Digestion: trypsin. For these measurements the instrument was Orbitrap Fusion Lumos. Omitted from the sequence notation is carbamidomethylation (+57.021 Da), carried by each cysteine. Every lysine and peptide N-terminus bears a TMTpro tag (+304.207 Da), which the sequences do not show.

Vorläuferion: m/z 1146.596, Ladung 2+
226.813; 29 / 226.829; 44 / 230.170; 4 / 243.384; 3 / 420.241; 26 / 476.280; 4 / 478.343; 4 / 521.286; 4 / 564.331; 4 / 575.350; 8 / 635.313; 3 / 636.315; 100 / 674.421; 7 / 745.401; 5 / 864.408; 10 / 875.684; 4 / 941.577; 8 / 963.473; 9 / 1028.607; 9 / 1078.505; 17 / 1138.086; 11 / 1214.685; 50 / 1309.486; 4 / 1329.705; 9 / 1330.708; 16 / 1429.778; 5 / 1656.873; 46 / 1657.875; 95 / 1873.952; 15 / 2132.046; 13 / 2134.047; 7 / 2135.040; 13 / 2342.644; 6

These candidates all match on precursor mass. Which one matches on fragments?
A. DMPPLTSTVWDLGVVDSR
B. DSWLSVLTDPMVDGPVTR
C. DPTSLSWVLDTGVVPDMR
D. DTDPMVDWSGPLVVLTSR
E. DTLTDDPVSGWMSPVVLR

Selected: D, DTDPMVDWSGPLVVLTSR.

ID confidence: 99%
Matched peaks:
- b1, 420.241
- y4, 476.280
- b2, 521.286
- y5, 575.350
- b3, 636.315
- y6, 674.421
- b5, 864.408
- y9, 941.577
- b6, 963.473
- y10, 1028.607
- b7, 1078.505
- parent-NH3^2, 1138.086
- y11, 1214.685
- y12, 1329.705
- y15, 1656.873